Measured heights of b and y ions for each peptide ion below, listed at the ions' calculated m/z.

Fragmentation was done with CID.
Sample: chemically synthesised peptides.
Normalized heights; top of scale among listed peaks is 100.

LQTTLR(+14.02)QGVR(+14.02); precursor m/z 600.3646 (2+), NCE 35
189.135 39 y1
242.150 30 b2
288.203 10 y2
322.204 3 y5^2
343.198 8 b3
345.224 13 y3
364.227 1 b6^2
378.746 6 y6^2
428.256 4 b7^2
429.269 14 y7^2
444.245 3 b4
456.767 5 b8^2
473.283 40 y4
479.793 14 y8^2
506.301 28 b9^2
543.823 11 y9^2
557.329 12 b5
643.400 3 y5
727.446 14 b6
756.484 2 y6
855.505 7 b7
857.532 2 y7
912.526 13 b8
958.579 8 y8
1011.595 100 b9

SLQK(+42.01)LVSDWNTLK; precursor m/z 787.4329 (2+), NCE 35
260.197 4 y2
329.182 2 b3
356.224 2 b6^2
361.245 6 y3
388.701 1 y6^2
457.253 1 b8^2
475.287 19 y4
481.751 5 y8^2
499.287 18 b4
538.293 1 y9^2
612.372 34 b5
623.346 2 y10^2
657.838 5 b11^2
661.367 18 y5
687.375 34 y11^2
711.440 58 b6
714.380 3 b12^2
743.917 5 y12^2
776.394 28 y6
798.472 6 b7
863.426 100 y7
913.499 11 b8
962.494 72 y8
1075.578 33 y9
1099.578 18 b9
1213.621 9 b10
1245.684 14 y10
1314.669 11 b11
1373.742 2 y11
1427.753 21 b12

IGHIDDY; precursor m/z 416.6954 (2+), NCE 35
182.081 58 y1
297.108 21 y2
308.172 22 b3
326.158 21 b6^2
421.256 4 b4
525.219 4 y4
536.283 27 b5
651.310 100 b6
719.299 10 y6

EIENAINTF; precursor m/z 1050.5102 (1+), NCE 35
372.177 3 b3
381.177 2 y3
486.219 1 b4
494.261 4 y4
557.257 36 b5
565.298 3 y5
670.341 57 b6
679.341 8 y6
784.384 17 b7
808.384 12 y7
885.431 100 b8

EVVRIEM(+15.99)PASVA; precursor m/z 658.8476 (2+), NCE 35
276.155 5 y3
328.187 2 b3
444.245 76 y5
484.288 9 b4
485.755 5 b8^2
521.273 67 b9^2
544.792 4 y10^2
564.790 56 b10^2
591.281 35 y6
594.326 4 y11^2
597.372 5 b5
614.324 93 b11^2
720.323 2 y7
726.414 20 b6
833.407 2 y8
873.450 100 b7
989.508 5 y9
1041.540 35 b9
1088.577 2 y10
1128.572 22 b10

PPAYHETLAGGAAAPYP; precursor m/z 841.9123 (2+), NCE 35
447.224 18 y4
518.261 8 y5
519.256 2 b10^2
547.767 2 b11^2
583.285 13 b12^2
618.804 32 b13^2
695.315 2 b6
703.341 5 y8
774.378 4 y9
784.381 2 b16^2
796.362 4 b7
909.446 7 b8
980.484 12 b9
988.510 1 y11
1037.505 3 b10
1094.526 3 b11
1165.564 22 b12
1236.601 100 b13

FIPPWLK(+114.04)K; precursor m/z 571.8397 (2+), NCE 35
261.160 2 b2
358.213 9 b3
389.251 21 y2
441.763 100 y6^2
502.335 24 y3
785.467 1 y5
882.520 10 y6

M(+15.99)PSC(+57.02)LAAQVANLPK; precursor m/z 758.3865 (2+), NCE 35
244.166 35 y2
245.095 11 b2
332.127 5 b3
357.250 19 y3
471.293 38 y4
492.158 8 b4
542.330 54 y5
605.242 24 b5
636.342 24 y12^2
641.398 46 y6
676.279 35 b6
684.869 14 y13^2
747.316 11 b7
769.457 35 y7
840.494 89 y8
875.375 16 b8
911.531 100 y9
974.443 27 b9
1024.615 38 y10
1045.480 27 b10
1159.523 11 b11
1184.646 41 y11
1271.678 30 y12
1272.608 59 b12
1368.730 5 y13

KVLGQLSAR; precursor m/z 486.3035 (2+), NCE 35
175.119 3 y1
228.171 7 b2
246.156 2 y2
333.188 7 y3
341.255 5 b3
372.722 3 y7^2
398.276 3 b4
399.248 2 b8^2
422.256 4 y8^2
446.272 9 y4
526.335 3 b5
574.331 7 y5
631.352 39 y6
639.419 3 b6
726.451 2 b7
744.436 100 y7
797.488 3 b8
843.505 52 y8

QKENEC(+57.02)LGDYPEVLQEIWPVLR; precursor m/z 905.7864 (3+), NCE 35
288.203 2 y2
315.148 1 b5^2
386.203 4 b3
395.163 2 b6^2
456.769 3 y7^2
484.324 88 y4
500.246 4 b4
520.798 4 y8^2
537.730 1 b9^2
577.340 4 y9^2
626.874 7 y10^2
629.289 6 b5
670.404 100 y5
691.396 4 y11^2
732.309 9 b12^2
739.922 37 y12^2
781.843 11 b13^2
783.488 37 y6
789.320 11 b6
821.454 23 y13^2
838.385 28 b14^2
878.967 23 y14^2
912.530 23 y7
959.425 8 b8
964.020 3 y16^2
966.936 30 b16^2
1023.478 52 b17^2
1040.589 31 y8
1044.035 8 y17^2
1074.452 11 b9
1108.556 12 y18^2
1116.518 67 b18^2
1153.673 18 y9
1165.044 7 b19^2
1214.578 12 b20^2
1230.099 4 y20^2
1237.515 20 b10
1252.741 7 y10
1271.120 15 b21^2
1294.147 1 y21^2
1381.784 2 y11
1478.837 5 y12
1562.679 4 b13
1675.763 2 b14